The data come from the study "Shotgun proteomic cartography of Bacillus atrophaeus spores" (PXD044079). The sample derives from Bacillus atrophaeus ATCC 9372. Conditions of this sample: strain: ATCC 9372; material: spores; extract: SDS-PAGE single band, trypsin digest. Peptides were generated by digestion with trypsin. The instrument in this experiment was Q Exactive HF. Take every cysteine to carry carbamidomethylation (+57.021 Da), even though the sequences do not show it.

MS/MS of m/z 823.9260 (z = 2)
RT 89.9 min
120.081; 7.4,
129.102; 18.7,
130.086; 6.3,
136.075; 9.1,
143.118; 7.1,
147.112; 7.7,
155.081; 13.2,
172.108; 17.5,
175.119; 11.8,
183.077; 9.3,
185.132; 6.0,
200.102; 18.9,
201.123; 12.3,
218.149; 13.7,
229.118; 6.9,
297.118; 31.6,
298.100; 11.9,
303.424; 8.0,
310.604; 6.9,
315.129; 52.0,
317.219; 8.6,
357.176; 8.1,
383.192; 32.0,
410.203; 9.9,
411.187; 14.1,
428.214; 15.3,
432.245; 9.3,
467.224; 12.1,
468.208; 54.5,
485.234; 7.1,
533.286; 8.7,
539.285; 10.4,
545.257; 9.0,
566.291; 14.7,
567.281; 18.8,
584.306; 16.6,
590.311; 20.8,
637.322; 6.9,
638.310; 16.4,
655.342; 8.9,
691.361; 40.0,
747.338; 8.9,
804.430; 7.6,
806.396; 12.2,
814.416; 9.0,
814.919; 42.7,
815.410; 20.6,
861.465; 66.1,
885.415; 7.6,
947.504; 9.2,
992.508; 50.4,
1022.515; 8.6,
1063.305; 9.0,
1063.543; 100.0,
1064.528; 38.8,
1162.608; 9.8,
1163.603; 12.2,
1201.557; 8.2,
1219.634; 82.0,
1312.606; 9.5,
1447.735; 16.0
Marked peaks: {"147.112": "y1+", "218.149": "y2+", "317.219": "y3+", "432.245": "y4+", "533.286": "y5+", "590.311": "y6+", "691.361": "y7+", "861.465": "y9+", "992.508": "y10+", "1063.543": "y11+", "1162.608": "y12+", "1219.634": "y13+", "1447.735": "y15+", "200.102": "b2+", "315.129": "b3+", "428.214": "b4+", "485.234": "b5+", "584.306": "b6+", "655.342": "b7+", "129.102": "y1-H2O+", "130.086": "y1-NH3+", "201.123": "y2-NH3+", "183.077": "b2-NH3+", "297.118": "b3-H2O+", "298.100": "b3-NH3+", "410.203": "b4-H2O+", "411.187": "b4-NH3+", "467.224": "b5-H2O+", "468.208": "b5-NH3+", "566.291": "b6-H2O+", "567.281": "b6-NH3+", "637.322": "b7-H2O+", "638.310": "b7-NH3+", "1312.606": "b14-H2O+", "172.108": "a2+", "814.919": "precursor-H2O++", "815.410": "precursor-NH3++", "229.118": "int(DI)", "357.176": "int(ADIG)", "1163.603": "y12+ M+1"}
ID: QADIGVAMGITGTDVAK
ID confidence: very high
Share of listed intensity explained: 79% | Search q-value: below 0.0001 | Source protein: P-type calcium transport ATPase (BATR1942_05620, A0ABN3ZBE9) | Organism: Bacillus atrophaeus | Observed mass: 1645.837 Da